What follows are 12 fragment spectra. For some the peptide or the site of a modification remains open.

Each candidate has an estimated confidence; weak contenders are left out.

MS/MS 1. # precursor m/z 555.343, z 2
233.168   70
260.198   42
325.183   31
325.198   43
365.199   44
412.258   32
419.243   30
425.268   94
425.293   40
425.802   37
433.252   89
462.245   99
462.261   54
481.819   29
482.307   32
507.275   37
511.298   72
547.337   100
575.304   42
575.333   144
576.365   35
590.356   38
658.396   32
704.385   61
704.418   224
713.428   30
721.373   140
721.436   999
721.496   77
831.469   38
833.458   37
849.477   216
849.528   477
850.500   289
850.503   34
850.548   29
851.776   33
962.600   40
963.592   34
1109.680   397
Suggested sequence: FLKPLNHLK (prob. 0.98)
Explained intensity: 70% | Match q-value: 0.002 | Order not fixed by the main ion series: P4-L5
Peak assignments:
233.168  a2
260.198  y2
425.268  y7^2+
462.245  PLNH internal
481.819  y8^2+
511.298  y4
575.333  PLNHL internal
704.418  y6-17
713.428  b6
721.436  y6
833.458  b7-17
849.528  y7
850.500  b7
962.600  y8
963.592  b8
1109.680  precursor

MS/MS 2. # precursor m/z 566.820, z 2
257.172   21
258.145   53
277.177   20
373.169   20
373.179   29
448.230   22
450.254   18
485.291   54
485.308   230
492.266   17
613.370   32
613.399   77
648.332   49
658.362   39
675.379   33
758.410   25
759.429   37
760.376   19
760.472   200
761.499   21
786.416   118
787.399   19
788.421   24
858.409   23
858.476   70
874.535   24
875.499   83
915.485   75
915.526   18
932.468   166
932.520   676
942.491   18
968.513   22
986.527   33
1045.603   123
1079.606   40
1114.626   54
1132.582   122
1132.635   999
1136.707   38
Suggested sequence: SLGDFKPLQK (prob. 0.99)
Explained intensity: 72% | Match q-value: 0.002 | Order not fixed by the main ion series: P7-L8
Peak assignments:
258.145  b3
373.169  b4
485.308  y4
613.399  y5
648.332  b6
760.472  y6
858.476  b8
875.499  y7
915.485  y8-17
932.520  y8
968.513  b9-18
986.527  b9
1045.603  y9
1132.635  precursor

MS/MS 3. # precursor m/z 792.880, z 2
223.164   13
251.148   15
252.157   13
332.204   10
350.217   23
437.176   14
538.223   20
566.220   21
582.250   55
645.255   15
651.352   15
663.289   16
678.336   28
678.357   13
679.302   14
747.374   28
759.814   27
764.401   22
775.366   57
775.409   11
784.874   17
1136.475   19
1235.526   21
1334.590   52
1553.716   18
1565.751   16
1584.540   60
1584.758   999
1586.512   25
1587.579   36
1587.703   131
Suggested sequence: HLVVSDYSSGTEYK (prob. 0.90)
Explained intensity: 9% | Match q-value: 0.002 | Order not fixed by the main ion series: H1-L2, S5-D6, Y7-K14
Peak assignments:
251.148  b2
332.204  b3-18
350.217  b3
651.352  b6
1136.475  y10
1235.526  y11
1334.590  y12

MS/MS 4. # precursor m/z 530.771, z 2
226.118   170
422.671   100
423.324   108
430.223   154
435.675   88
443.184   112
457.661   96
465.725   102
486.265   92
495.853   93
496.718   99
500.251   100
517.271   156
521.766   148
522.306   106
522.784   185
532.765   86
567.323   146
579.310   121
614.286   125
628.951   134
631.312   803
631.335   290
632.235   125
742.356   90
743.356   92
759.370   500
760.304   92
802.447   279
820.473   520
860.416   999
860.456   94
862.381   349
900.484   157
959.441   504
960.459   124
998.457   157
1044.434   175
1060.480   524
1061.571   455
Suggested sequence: SLTQNSAPSR (prob. 0.95)
Explained intensity: 23% | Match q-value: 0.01 | Order not fixed by the main ion series: S1-L2, S6-R10
Peak assignments:
430.223  b4
500.251  y5-17
517.271  y5
521.766  precursor-18^2+
759.370  y7
860.416  y8

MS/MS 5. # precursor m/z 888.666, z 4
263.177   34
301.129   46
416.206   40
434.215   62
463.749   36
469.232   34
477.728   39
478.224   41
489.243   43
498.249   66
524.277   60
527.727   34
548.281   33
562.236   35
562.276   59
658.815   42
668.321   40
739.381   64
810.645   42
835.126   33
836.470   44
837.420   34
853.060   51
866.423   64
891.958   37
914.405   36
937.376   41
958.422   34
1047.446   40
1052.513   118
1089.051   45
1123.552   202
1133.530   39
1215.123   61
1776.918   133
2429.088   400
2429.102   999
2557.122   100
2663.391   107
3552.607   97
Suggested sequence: VSHLSSQQQGAPGGFVGSAVHGSPEGDSELDSHYK (prob. 0.60)
Peak assignments:
301.129  HY internal
434.215  b8^2+
489.243  b9-18^2+
498.249  b9^2+
524.277  b5
562.276  b11^2+
658.815  b14-18^2+
739.381  b7
853.060  y26^3+
914.405  y17^2+
1052.513  b10
1123.552  b11
2429.102  y24
2557.122  y26

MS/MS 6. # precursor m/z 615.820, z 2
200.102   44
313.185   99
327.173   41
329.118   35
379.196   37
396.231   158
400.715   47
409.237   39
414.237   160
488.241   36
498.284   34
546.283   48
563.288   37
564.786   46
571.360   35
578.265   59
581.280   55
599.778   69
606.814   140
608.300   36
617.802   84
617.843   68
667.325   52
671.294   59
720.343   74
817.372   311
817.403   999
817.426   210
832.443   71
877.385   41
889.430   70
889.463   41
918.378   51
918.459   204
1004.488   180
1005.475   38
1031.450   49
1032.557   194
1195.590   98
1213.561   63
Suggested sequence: AQLTPSSNPSTK (prob. 0.90)
Explained intensity: 46% | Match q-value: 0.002 | Order not fixed by the main ion series: A1-Q2, N8-K12
Peak assignments:
200.102  b2
313.185  b3
396.231  b4-18
414.237  b4
546.283  y5
606.814  precursor-18^2+
720.343  y7
817.403  y8
918.459  y9

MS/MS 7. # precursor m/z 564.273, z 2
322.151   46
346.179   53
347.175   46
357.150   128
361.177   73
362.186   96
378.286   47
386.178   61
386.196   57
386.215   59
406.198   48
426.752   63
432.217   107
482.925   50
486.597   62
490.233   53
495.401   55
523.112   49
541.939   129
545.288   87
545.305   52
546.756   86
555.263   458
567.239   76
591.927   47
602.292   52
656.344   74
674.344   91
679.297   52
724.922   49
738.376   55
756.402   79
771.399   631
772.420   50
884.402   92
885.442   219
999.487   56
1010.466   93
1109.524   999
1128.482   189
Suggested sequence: QNNPELAGER (prob. 0.99)
Explained intensity: 41% | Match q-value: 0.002 | Order not fixed by the main ion series: G8-R10
Peak assignments:
357.150  b3
361.177  y3
386.196  y7^2+
432.217  y4
545.305  y5
555.263  precursor-18^2+
656.344  y6-18
674.344  y6
679.297  b6-17
771.399  y7
885.442  y8
999.487  y9

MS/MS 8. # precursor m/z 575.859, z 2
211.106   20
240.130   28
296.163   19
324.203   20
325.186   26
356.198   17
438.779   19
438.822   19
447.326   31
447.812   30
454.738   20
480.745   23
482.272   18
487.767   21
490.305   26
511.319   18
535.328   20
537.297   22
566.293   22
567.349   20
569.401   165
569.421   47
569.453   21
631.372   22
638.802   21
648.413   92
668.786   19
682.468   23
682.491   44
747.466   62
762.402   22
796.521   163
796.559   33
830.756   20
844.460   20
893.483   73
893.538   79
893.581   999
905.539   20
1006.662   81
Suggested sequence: GSLPNIPIIVK (prob. 0.95)
Explained intensity: 63% | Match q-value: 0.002 | Order not fixed by the main ion series: G1-S2, P7-I9, V10-K11
Peak assignments:
240.130  b3-18
325.186  LPN internal
438.779  y8-17^2+
567.349  precursor-17^2+
569.401  y5
682.491  y6
796.521  y7
893.581  y8
905.539  b9
1006.662  y9

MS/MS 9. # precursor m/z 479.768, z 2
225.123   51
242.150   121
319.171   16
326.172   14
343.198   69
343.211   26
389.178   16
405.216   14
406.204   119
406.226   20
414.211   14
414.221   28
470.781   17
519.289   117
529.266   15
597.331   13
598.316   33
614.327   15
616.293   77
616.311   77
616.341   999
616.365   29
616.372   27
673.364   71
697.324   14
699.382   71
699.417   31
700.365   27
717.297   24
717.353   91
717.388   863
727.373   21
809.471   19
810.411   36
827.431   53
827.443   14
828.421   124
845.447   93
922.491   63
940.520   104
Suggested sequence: LQTPISSGR (prob. 0.98)
Explained intensity: 75% | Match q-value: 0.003 | Order not fixed by the main ion series: S7-R9
Peak assignments:
225.123  b2-17
242.150  b2
319.171  y3
326.172  b3-17
343.198  b3
389.178  y4-17
406.204  y4
414.221  y8-18^2+
519.289  y5
616.341  y6
699.382  y7-18
700.365  y7-17
717.388  y7
827.443  y8-18
828.421  y8-17
845.447  y8

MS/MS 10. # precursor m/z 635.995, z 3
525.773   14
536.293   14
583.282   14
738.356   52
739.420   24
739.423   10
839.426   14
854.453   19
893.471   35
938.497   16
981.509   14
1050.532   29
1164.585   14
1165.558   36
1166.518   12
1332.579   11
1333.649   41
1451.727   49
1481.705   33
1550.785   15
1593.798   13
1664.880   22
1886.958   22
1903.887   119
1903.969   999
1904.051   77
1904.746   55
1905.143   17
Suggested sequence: QGGIAARSDQLDVGDYIK (prob. 0.60)
Peak assignments:
525.773  y9^2+
583.282  y10^2+
1050.532  y9
1165.558  y10

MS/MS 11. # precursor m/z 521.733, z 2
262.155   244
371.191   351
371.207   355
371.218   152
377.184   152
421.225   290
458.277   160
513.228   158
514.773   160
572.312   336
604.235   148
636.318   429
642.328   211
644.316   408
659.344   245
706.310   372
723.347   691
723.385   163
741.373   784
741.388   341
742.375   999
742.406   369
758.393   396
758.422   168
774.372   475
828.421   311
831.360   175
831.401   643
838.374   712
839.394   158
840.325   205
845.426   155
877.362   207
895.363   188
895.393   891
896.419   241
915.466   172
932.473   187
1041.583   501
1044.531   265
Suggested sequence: FGDSNTVM[Oxidation]R (prob. 0.95)
Explained intensity: 41% | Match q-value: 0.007 | Order not fixed by the main ion series: N5-T6, V7-R9
Peak assignments:
421.225  y3
458.277  y4-64
513.228  precursor-17^2+
572.312  y5-64
604.235  b6-18
636.318  y5
659.344  y6-64
706.310  y6-17
723.347  y6
774.372  y7-64
831.401  y8-64
838.374  y7
895.393  y8

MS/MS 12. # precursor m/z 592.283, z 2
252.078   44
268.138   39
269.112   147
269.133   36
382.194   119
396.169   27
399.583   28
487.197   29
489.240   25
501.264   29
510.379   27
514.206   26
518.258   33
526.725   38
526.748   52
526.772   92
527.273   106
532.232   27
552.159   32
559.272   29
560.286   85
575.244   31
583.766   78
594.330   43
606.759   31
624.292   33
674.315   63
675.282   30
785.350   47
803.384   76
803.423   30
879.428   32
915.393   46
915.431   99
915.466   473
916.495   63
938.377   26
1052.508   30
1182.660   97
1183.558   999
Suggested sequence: MHLQNAENAR (prob. 0.95)
Explained intensity: 64% | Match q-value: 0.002 | Order not fixed by the main ion series: E7-R10
Peak assignments:
382.194  b3
489.240  y4
518.258  y9-17^2+
526.772  y9^2+
527.273  y9^2+ iso1
560.286  y5
583.766  precursor-17^2+
624.292  b5
674.315  y6
785.350  y7-17
915.466  y8
1052.508  y9
1183.558  precursor

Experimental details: The digest was prepared with trypsin. Mass spectrometer: autoflex. Fragmentation method: CID.